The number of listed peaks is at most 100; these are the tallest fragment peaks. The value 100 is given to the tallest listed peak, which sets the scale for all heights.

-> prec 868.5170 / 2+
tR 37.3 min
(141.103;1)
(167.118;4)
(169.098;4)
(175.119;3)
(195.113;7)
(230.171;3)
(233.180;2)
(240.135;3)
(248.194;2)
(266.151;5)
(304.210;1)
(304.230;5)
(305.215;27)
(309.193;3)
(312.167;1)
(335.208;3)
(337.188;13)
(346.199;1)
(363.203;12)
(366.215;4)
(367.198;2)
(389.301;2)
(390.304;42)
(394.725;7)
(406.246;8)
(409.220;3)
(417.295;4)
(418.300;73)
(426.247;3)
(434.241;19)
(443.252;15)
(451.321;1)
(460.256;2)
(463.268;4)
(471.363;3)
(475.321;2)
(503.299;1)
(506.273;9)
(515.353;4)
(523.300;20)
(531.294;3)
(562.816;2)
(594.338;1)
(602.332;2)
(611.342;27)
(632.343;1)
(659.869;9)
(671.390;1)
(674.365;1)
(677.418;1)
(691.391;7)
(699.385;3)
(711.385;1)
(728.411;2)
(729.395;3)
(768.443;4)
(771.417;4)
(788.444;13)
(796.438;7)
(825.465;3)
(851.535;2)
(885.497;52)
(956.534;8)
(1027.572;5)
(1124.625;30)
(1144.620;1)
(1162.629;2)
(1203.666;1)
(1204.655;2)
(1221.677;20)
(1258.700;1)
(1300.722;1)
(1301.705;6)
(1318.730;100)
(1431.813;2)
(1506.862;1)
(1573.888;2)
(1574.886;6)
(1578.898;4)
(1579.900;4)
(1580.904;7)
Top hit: (+304.21)-LPPPAAPPPAPPPGR
P(correct): 99%
Lower-ranked matches: -
Modified residues: a TMTpro tag on the N-terminus
Elemental formula: C76[13C]7H131N19[15N]2O19
Error: +5.1 ppm
Backbone bonds with an ion: 12 of 14
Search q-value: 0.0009
Source protein: FMR1 autosomal homolog 2 (Fxr2, A0A991EKZ2)
Protein positions: 35-49
Stretches of unproven order: P12-G14
What each peak is: y1+ +R 175.12; y4+ +PPG 426.25; y5+ +P 523.30; y6+ +A 594.34; y7+ +P 691.39; y7++ 346.20; y8+ +P 788.44; y8++ 394.73; y9+ +P 885.50; y9++ 443.25; y10+ +A 956.53; y11+ +A 1027.57; y12+ +P 1124.63; y12++ 562.82; y13+ +P 1221.68; y13++ 611.34; y14+ +P 1318.73; y14++ 659.87; b1+ +(+304.21)-L 418.30; b2+ +P 515.35; b6+ 851.54; y3-NH3+ 312.17; y4-NH3+ 409.22; y5-NH3+ 506.27; y7-NH3+ 674.37; y8-NH3+ 771.42; y13-NH3+ 1204.66; y14-NH3+ 1301.71; a1+ 390.30; PA-CO internal 141.10; PP-CO internal 167.12; PA internal 169.10; PP internal 195.11; PAA internal 240.14; PPA internal 266.15; PPAA internal 337.19; PPPA internal 363.20; PPPAA internal 434.24; PPPAP internal 460.26; PPPAAP internal 531.29; tag ion 305.22

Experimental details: Derived from Mus musculus. Sample details: run type: fraction series; material: liver; fraction: 40. Enzyme: trypsin. Acquisition details: instrument Orbitrap Exploris 480, fragmentation HCD.